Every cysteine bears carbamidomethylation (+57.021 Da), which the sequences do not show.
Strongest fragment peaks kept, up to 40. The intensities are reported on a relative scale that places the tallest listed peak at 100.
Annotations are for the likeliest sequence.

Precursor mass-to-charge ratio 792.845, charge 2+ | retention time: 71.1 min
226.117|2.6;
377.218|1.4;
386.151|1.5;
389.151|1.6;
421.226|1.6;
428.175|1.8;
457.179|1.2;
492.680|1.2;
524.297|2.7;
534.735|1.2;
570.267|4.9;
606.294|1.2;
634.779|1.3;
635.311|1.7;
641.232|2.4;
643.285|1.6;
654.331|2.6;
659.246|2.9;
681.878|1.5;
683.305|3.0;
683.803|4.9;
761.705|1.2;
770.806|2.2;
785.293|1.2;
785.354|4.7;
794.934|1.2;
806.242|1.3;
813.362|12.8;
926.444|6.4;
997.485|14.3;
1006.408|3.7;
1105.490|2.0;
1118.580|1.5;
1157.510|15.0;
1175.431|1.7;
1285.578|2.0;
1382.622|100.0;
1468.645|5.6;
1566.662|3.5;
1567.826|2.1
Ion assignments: 377.218 (y3), 524.297 (y4), 813.362 (y6), 926.444 (y7), 997.485 (y8), 1157.510 (y9), 1285.578 (y10), 643.285 (y10²⁺), 1382.622 (y11), 428.175 (b4), 659.246 (b6), 635.311 (y5-H2O), 570.267 (y9-H2O²⁺), 634.779 (y10-NH3²⁺), 683.305 (y11-NH3²⁺), 641.232 (b6-H2O), 226.117 (int. PQ), 386.151 (int. PQC), 683.803 (y11-NH3²⁺+i)
First choice: DSPQCAICEFVMK (confident, 99%)
PTMs: only the fixed ones
Elemental formula: C66H105N17O22S3
Cleavages seen: 8 of 12

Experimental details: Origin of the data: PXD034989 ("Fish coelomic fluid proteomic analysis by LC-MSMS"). Cleaved with trypsin. The measurements were made on timsTOF Pro.